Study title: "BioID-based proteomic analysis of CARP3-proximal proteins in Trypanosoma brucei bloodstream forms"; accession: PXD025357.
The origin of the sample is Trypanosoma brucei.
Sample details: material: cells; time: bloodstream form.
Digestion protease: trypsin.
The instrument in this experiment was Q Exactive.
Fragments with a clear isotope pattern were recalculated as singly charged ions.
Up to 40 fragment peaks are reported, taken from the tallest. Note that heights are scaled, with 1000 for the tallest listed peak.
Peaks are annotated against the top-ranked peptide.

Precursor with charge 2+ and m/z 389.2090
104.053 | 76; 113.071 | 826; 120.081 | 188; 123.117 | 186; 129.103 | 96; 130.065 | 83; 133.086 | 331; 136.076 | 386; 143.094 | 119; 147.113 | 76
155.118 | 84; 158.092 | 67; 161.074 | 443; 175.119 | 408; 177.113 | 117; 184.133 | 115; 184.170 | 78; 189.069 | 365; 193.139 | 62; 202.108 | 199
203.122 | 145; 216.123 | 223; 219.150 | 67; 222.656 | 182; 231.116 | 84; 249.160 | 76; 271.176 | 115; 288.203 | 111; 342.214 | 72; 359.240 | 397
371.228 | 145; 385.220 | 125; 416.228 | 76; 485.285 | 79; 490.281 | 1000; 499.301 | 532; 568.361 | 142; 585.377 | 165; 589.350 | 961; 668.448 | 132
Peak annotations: 175.119 = y1+, 288.203 = y2+, 359.240 = y3+, 490.281 = y4+, 589.350 = y5+, 189.069 = b2+, 158.092 = y1-NH3+, 271.176 = y2-NH3+, 342.214 = y3-NH3+, 161.074 = a2+, 203.122 = internal MV-CO, 231.116 = internal MV, 104.053 = M immonium
Ranked matches:
1) GMVMALR | confident, 99%
Mods: none; Elemental formula: C32H60N10O8S2; Bond coverage: 5 of 6; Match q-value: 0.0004; Organism: Trypanosoma brucei; Precursor neutral mass: 776.403 Da; Order not shown by the fragments: G1-M2